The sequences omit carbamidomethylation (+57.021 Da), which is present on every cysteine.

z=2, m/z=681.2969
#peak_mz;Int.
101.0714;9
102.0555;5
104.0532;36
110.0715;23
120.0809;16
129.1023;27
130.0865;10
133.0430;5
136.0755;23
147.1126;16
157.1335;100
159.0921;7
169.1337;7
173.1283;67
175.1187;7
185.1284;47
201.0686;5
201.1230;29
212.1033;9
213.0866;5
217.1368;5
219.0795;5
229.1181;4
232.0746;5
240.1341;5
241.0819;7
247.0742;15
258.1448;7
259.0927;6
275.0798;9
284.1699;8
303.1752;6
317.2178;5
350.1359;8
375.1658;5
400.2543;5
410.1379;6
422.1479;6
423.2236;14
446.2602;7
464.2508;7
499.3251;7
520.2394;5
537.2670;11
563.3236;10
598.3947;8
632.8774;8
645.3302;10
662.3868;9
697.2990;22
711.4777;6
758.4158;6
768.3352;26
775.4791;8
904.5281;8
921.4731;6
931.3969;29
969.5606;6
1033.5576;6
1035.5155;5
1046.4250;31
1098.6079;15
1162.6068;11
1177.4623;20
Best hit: ALMDYACNFEK
Match probability: 99%
Lower-ranked matches: none found
Calculated monoisotopic mass: 1360.5792 Da
Explained intensity: 58%
Observed mass: 1360.579 Da
Residues the ladder does not order: A1-L2, F9-E10
Annotated peaks: 102.06 = imm(E), 104.05 = imm(M), 120.08 = imm(F), 129.10 = y1-H2O, 130.09 = y1-NH3, 133.04 = imm(C(cam)), 136.08 = imm(Y), 147.11 = y1, 157.13 = a2, 185.13 = b2, 219.08 = int MD-CO, 232.07 = int AC, 247.07 = int MD, 258.14 = y2-H2O, 275.08 = int CN, 350.14 = int DYA, 410.14 = int MDY, 422.15 = int CNF, 423.22 = y3, 520.24 = y4-NH3, 537.27 = y4, 697.30 = y5, 768.34 = y6, 931.40 = y7, 1046.43 = y8, 1177.46 = y9

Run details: This sample is of Dreissena polymorpha origin. The digestion used trypsin. Mass spectrometer: Q Exactive HF.